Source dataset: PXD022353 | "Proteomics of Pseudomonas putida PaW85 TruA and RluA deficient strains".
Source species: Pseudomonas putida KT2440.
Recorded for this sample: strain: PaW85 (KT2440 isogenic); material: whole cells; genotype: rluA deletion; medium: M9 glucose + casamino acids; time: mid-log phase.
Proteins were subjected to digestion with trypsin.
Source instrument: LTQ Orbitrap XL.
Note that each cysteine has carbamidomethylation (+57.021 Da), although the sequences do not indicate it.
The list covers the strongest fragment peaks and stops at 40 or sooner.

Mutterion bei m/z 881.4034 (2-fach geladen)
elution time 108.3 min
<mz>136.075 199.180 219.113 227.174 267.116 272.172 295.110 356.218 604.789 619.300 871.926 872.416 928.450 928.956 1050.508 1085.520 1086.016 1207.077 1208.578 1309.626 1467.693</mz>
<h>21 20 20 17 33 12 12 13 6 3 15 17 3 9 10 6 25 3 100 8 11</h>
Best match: YMSATPSYELGEQASK
Chance of being right: 0.90
Molecular formula: C76H116N18O28S; Intensity explained: 53%; Bonds covered: 4 of 15; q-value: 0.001; Organism: Pseudomonas putida; Observed mass: 1760.792 Da
What each peak is:
| m/z | ion |
|---|---|
| 1208.578 | y11 |
| 267.116 | a2 |
| 136.075 | imm. Y |
| 295.110 | b2 |
| 1467.693 | y14 |
| 1309.626 | y12 |
| 604.789 | y11²⁺ |
| 619.300 | y6 |